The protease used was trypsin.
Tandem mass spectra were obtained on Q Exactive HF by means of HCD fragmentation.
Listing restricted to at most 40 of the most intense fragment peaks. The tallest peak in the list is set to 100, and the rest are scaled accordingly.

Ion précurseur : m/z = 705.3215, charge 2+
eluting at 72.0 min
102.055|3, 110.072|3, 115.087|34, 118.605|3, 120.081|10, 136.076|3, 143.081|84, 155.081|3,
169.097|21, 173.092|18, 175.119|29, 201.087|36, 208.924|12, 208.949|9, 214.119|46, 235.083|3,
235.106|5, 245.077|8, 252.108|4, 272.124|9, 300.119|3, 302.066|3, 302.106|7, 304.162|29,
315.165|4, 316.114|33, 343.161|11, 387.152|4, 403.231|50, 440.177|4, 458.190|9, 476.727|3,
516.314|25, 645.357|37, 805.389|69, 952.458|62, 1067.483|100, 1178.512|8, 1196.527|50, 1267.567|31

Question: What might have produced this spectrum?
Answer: AAAEDFC(cam)EIVER
Est. probability: 99%

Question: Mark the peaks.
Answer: y8 (1067.483), b2 (143.081), y6 (805.389), y7 (952.458), y9 (1196.527), y3 (403.231), b3 (214.119), y5 (645.357), internal AE (201.087), a2 (115.087), internal AED (316.114), y10 (1267.567), y2 (304.162), y1 (175.119), y4 (516.314), internal AE-CO (173.092), b4 (343.161), imm. F (120.081), b5 (458.190), internal AAE (272.124), internal ED (245.077), y9-H2O (1178.512), a4 (315.165), internal AAED (387.152), b5-H2O (440.177), imm. E (102.055), y7++ (476.727)

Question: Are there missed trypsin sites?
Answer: There are none.

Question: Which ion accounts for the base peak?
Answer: The m/z 1067.483 peak is y8, meaning the last 8 residues (DFCEIVER), charge 1+.

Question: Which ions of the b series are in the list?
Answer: b2, b3, b4 and b5.